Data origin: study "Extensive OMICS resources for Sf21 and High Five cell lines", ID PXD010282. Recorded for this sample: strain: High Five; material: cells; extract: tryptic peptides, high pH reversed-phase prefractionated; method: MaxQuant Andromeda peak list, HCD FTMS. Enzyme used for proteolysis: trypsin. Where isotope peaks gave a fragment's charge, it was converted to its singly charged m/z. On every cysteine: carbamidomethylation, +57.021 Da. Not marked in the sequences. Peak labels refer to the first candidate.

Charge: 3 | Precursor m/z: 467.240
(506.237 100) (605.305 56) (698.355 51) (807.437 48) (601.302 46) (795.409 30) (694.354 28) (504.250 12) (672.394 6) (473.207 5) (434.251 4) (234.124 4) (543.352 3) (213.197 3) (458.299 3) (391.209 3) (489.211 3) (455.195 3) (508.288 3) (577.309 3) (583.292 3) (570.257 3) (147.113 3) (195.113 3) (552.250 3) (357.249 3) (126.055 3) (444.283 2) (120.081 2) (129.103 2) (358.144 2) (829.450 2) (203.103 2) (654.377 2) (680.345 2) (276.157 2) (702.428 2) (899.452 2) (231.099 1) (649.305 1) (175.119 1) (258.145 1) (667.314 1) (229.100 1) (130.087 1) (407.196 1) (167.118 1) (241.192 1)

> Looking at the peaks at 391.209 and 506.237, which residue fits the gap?
The gap comes to 115.028. The residue that fits is aspartate (D), residue mass 115.027.

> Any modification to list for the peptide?
No, none to report.

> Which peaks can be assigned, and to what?
147.113 → y1 +K
276.157 → y2 +E
407.196 → y3 +M
504.250 → y4 +P
601.302 → y5 +P
698.355 → y6 +P
795.409 → y7 +P
391.209 → b3 +RSF
506.237 → b4 +D
605.305 → b5 +V
129.103 → y1-H2O
130.087 → y1-NH3
258.145 → y2-H2O
583.292 → y5-H2O
680.345 → y6-H2O
489.211 → b4-NH3
577.309 → a5
167.118 → internal-PP-CO
195.113 → internal-PP
229.100 → internal-PM
358.144 → internal-PME
455.195 → internal-PPME
552.250 → internal-PPPME
649.305 → internal-PPPPME
120.081 → immonium F

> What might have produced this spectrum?
* RSFDVPPPPMEK [very strong]

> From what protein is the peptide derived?
Phosphoglycerate mutase (LOC118274617, A0A9R0DCG6, Spodoptera frugiperda), residues 118 to 129; it is shared, with other genes numbering 2.

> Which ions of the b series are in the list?
b3, b4 and b5.

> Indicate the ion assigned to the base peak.
m/z 506.237 is due to b4, that is, the first 4 residues (RSFD), charge 1+.